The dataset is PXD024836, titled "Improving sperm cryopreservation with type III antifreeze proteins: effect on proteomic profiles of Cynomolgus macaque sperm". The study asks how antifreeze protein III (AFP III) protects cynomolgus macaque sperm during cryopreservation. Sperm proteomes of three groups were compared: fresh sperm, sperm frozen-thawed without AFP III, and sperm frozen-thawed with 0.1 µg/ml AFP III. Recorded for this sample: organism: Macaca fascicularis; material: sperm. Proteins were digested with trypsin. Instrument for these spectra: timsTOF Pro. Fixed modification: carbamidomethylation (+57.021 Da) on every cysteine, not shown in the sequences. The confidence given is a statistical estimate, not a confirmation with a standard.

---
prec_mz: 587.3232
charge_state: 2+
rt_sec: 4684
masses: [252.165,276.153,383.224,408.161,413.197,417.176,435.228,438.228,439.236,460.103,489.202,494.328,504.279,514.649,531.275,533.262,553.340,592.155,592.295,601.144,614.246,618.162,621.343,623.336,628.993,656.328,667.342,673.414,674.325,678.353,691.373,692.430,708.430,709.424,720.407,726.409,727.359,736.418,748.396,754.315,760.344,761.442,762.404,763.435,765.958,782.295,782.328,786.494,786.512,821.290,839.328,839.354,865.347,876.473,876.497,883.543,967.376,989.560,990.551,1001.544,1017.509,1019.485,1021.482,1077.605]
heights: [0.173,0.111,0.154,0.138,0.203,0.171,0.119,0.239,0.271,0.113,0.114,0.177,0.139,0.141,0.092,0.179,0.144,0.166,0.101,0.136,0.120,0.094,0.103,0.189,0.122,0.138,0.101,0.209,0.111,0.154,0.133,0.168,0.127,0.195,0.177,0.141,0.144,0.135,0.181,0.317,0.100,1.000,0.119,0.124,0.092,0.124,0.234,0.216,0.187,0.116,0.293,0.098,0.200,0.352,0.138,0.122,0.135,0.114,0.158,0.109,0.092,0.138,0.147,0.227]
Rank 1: PSLDPLLSGFK (confidence 99%)
PTMs: none
Formula: C55H88N12O16
Calculated mass: 1172.6441 Da
Cleavages seen: 5 of 10
Precursor neutral mass: 1172.632 Da
Interpreted peaks: 413.197 is b4; 438.228 is y4; 623.336 is b6; 736.418 is b7; 761.442 is y7; 876.473 is y8; 989.560 is y9